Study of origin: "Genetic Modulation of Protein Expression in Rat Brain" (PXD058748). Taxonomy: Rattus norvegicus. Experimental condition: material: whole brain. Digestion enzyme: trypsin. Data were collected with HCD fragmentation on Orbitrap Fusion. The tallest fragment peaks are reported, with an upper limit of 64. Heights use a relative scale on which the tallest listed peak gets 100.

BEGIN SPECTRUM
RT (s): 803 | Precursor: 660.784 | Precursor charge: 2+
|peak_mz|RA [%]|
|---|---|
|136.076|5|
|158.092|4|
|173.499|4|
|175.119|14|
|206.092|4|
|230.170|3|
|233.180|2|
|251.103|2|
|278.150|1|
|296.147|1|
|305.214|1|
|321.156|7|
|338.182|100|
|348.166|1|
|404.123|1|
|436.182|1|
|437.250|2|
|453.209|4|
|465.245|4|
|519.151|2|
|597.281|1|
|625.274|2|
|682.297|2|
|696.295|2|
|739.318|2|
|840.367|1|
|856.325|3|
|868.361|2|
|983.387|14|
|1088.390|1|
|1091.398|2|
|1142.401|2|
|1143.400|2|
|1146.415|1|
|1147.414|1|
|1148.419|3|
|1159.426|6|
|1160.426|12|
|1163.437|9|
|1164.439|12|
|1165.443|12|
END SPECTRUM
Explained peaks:
136.076 → Imm-Y
158.092 → y(1)-NH3
175.119 → y(1)
305.214 → cleaved tag
321.156 → y(2)-NH3
338.182 → y(2)
404.123 → int C[Carbamidomethyl]GGE
436.182 → y(3)-NH3
437.250 → a(1)
453.209 → y(3)
465.245 → b(1)
597.281 → a(2)
625.274 → b(2)
682.297 → b(3)
696.295 → y(6)
739.318 → b(4)
840.367 → a(5)
856.325 → y(7)
868.361 → b(5)
983.387 → b(6)
Proposed sequence: [TMTpro]-C[Carbamidomethyl]C[Carbamidomethyl]GGEDYR
ID confidence: 99%
Other candidates: none in contention
Elemental formula: C46[13C]7H82N14[15N]2O19S2
Explained intensity: 68%
Cleavages seen: 7 of 7
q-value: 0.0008
Neutral mass: 1319.553 Da
Residues whose order the peaks leave open: none